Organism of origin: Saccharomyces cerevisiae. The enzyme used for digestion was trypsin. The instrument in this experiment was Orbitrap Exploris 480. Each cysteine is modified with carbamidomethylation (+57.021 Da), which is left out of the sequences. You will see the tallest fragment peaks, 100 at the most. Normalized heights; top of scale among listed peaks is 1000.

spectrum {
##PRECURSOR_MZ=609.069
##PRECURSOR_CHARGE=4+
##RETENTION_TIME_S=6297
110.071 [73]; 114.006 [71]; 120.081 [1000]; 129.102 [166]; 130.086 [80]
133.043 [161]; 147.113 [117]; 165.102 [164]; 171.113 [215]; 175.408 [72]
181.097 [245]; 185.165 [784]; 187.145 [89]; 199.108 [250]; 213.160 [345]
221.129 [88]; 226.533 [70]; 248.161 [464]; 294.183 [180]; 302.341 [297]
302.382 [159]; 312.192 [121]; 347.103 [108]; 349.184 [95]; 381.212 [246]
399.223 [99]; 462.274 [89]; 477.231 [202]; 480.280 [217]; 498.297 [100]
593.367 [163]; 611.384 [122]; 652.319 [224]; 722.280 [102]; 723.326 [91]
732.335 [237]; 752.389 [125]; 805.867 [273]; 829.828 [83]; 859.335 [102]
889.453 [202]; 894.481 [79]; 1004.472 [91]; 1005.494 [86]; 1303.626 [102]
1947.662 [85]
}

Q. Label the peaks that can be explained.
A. y1+ +K at 147.113, y2+ +T at 248.161, y4+ +ND at 477.231, y6+ +FK at 752.389, y7+ +H at 889.453, y8+ +D at 1004.472, y11+ +GEI at 1303.626, y11++ at 652.319, y12++ +C at 732.335, y13++ +F at 805.867, b2+ +VL at 213.160, b6+ at 611.384, y1-H2O+ at 129.102, y1-NH3+ at 130.086, y12-H2O++ at 723.326, b6-H2O+ at 593.367, a2+ at 185.165, internal-PT-CO at 171.113, internal-PT-H2O at 181.097, internal-PT at 199.108, internal-LPT-H2O at 294.183, internal-LPT at 312.192, internal-CGE at 347.103, internal-PTLS at 399.223, Imm-H at 110.071, Imm-F at 120.081, Imm-C(cam) at 133.043

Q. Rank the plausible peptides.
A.
#1 VLPTLSVLFCGEIDHFKNDTK (98%)

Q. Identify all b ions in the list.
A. b2 and b6.